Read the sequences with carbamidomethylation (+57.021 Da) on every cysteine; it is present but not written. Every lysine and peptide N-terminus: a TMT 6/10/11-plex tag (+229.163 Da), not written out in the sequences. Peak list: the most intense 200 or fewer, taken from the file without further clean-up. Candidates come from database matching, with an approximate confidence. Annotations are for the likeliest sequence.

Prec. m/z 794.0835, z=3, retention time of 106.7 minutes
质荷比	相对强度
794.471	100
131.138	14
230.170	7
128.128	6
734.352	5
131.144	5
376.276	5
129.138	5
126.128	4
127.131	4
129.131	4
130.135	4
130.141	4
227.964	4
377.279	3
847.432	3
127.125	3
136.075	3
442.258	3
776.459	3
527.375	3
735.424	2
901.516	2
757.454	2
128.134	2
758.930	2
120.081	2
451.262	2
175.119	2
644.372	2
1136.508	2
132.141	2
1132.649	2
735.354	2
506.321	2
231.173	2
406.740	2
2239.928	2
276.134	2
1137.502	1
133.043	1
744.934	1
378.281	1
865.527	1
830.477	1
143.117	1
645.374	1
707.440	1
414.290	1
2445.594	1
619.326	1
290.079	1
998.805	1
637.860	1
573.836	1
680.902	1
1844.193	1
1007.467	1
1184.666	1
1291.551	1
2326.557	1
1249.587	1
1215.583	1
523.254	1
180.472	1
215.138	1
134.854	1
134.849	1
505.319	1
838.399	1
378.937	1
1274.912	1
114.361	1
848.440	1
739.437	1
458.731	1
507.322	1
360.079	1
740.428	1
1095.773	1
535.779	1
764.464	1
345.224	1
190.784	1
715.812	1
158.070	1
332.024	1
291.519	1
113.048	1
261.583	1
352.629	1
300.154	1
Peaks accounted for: 175.119: y1, 345.224: y3, 644.372: y6, 757.454: y7, 619.326: b4, 734.352: b5, 847.432: b6, 1007.467: b7, 1136.508: b8, 1249.587: b9, 740.428: y7-17, 300.154: int GIE, 120.081: immonium F, 133.043: immonium C(cam), 230.170: cleaved tag, 126.128: reporter ion, 127.125: reporter ion, 127.131: reporter ion, 128.128: reporter ion, 128.134: reporter ion, 129.131: reporter ion, 129.138: reporter ion, 130.135: reporter ion, 130.141: reporter ion, 131.138: reporter ion, 131.144: reporter ion, 132.141: reporter ion+i, 231.173: cleaved tag+i, 645.374: y6+i, 735.354: b5+i, 848.440: b6+i, 1137.502: b8+i
Best candidate: TSSNDICEIFQVLGIEAVR
Certainty: 0.99
PTMs: only the fixed ones
Elemental formula: C100[13C]4H171N26[15N]O34S
Precursor mass error: -0.9 ppm
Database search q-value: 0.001
Neutral mass: 2379.229 Da

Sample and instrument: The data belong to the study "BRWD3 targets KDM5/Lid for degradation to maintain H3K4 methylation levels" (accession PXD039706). This one is from Drosophila melanogaster. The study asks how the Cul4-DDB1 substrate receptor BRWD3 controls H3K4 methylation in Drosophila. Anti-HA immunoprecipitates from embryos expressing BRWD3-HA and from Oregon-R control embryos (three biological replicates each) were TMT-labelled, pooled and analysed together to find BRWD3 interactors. Conditions of this sample: material: embryos; time: 18-24 h after egg laying; extract: anti-HA immunoprecipitation; mixed conditions: BRWD3-HA IP and Oregon-R control IP, 3 replicates each. Protein cleavage by trypsin. Run on Orbitrap Fusion, fragmented with HCD.